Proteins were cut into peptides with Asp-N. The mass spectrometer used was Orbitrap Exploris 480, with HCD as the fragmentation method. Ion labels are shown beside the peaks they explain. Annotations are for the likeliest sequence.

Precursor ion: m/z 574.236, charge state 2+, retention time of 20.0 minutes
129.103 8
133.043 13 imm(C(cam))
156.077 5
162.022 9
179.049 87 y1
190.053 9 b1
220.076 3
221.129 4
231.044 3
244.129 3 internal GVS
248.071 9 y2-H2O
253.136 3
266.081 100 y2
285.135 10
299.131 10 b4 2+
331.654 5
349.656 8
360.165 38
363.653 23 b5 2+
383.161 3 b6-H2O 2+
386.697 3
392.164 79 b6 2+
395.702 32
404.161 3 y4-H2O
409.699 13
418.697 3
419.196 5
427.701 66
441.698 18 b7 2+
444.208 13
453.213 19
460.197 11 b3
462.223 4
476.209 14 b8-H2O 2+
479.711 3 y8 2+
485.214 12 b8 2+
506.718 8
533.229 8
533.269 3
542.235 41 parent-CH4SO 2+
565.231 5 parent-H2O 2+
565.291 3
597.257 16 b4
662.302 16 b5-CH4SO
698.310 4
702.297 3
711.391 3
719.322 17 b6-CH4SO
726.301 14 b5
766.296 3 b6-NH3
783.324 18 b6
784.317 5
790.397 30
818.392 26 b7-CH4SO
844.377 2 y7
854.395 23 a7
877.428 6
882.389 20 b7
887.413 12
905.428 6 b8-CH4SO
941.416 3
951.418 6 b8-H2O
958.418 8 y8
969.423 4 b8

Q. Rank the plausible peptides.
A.
1. (ac)-M(ox)NRHEGVSC(cam) (prob. 0.99)

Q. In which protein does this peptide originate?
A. RING-type E3 ubiquitin transferase (LOC113499596, A0A7E5W6Q4), residues 1 to 9.

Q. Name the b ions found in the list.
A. b1, b3, b4, b5, b6, b7 and b8.

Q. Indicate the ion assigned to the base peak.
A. m/z 266.081 represents y2, namely the last 2 residues (SC), charge 1+.

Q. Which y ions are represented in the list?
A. y1, y2, y7 and y8.